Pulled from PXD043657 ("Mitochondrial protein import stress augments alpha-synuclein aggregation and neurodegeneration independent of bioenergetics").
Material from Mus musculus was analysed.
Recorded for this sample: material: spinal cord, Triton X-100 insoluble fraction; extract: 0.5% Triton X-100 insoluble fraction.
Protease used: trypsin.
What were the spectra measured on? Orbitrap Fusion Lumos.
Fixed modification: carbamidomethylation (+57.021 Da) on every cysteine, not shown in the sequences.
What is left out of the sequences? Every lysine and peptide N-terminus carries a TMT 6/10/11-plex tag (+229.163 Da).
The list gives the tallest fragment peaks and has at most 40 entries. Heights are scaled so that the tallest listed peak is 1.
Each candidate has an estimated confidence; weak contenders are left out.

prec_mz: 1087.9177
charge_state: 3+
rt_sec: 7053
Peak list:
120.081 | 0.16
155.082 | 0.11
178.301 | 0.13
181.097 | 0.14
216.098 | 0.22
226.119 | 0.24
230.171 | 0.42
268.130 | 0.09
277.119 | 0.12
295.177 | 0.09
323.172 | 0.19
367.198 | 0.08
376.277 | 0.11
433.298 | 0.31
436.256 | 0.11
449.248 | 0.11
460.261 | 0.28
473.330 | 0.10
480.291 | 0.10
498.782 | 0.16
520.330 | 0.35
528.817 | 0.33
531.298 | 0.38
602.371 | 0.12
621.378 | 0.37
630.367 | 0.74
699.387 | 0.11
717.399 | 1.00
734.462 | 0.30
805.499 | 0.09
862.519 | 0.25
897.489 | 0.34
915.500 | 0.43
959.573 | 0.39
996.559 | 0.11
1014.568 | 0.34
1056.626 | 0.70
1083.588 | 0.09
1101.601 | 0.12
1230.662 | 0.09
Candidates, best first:
1. TEAVSPTVSQLSAVFENSEPPGALTSGK, firm, 99%
PTMs: only the fixed ones
Monoisotopic mass: 3260.7182 Da
Bond coverage: 16 of 27
From protein: Neurabin-1 (Ppp1r9a, H3BJD6)
Residues: 195-222
Organism: Mus musculus
Observed mass: 3260.731 Da
Order not fixed by the main ion series: T1-E2, P6-T7, Q10-E19
Fragment matches: {"717.399": "b5", "630.367": "b4", "1056.626": "y9", "915.500": "b7", "230.171": "whole tag", "959.573": "y8", "531.298": "b3", "621.378": "y4", "520.330": "y3", "1014.568": "b8", "897.489": "b7-H2O", "528.817": "y9++", "433.298": "y2", "734.462": "y5", "460.261": "b2", "862.519": "y7", "226.119": "internal PGA", "216.098": "internal SQ", "323.172": "internal PPGA", "120.081": "F immonium", "277.119": "internal FE", "602.371": "a4", "1101.601": "b9", "996.559": "b8-H2O", "699.387": "b5-H2O", "376.277": "y1", "155.082": "internal PG", "436.256": "internal PPGAL", "480.291": "y8++", "805.499": "y6", "1083.588": "b9-H2O"}